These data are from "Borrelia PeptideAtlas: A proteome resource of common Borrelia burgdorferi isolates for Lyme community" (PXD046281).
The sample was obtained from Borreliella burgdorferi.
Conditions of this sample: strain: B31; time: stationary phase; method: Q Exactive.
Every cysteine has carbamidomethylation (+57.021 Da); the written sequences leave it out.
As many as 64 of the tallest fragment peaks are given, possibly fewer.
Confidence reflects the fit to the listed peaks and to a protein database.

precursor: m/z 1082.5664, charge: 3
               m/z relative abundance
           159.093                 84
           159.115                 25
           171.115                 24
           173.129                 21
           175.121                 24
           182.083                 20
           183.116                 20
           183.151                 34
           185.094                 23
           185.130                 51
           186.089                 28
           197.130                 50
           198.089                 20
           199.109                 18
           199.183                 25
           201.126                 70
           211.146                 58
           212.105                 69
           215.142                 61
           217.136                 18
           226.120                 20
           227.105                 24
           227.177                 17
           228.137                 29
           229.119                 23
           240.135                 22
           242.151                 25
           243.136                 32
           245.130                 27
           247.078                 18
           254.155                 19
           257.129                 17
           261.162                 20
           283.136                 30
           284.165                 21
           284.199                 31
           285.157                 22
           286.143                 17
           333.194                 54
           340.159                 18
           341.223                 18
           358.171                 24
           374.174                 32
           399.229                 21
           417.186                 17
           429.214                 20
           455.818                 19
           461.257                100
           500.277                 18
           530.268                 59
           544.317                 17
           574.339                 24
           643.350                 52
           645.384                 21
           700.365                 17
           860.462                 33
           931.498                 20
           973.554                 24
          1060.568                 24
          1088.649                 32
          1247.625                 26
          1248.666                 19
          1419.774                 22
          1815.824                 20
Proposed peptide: unknown